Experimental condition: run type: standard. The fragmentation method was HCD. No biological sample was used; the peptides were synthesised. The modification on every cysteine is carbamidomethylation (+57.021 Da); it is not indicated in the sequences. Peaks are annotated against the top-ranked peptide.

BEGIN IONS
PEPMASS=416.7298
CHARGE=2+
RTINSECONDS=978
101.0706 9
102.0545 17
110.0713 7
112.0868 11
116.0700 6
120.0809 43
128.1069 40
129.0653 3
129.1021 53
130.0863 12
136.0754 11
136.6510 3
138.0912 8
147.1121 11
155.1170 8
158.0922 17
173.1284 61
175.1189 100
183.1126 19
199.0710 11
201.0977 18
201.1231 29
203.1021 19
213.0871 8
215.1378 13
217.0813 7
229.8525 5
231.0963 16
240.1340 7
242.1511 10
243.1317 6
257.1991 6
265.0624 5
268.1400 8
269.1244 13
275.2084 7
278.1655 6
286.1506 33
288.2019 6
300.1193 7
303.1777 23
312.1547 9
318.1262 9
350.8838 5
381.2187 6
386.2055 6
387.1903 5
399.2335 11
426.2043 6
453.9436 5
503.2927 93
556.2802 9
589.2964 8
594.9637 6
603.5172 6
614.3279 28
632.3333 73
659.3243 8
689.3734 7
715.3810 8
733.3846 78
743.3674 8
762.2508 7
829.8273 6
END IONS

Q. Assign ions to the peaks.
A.
* 101.0706 = immonium Q
* 102.0545 = immonium E
* 112.0868 = immonium R-NH3
* 158.0922 = y1-NH3
* 173.1284 = a2
* 175.1189 = y1
* 183.1126 = b2-H2O
* 199.0710 = int ES-H2O
* 201.1231 = b2
* 203.1021 = int TE-CO
* 213.0871 = int TE-H2O
* 217.0813 = int ES
* 231.0963 = int TE
* 242.1511 = int LQ
* 286.1506 = y2-NH3
* 303.1777 = y2
* 312.1547 = b3-H2O
* 399.2335 = y3-NH3
* 503.2927 = y4
* 614.3279 = y5-H2O
* 632.3333 = y5
* 733.3846 = y6

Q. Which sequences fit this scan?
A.
#1 VTESLQR [0.99]

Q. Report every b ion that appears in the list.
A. b2.

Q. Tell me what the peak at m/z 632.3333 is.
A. Ion y5 is the peak at m/z 632.3333: the last 5 residues (ESLQR), charge 1+.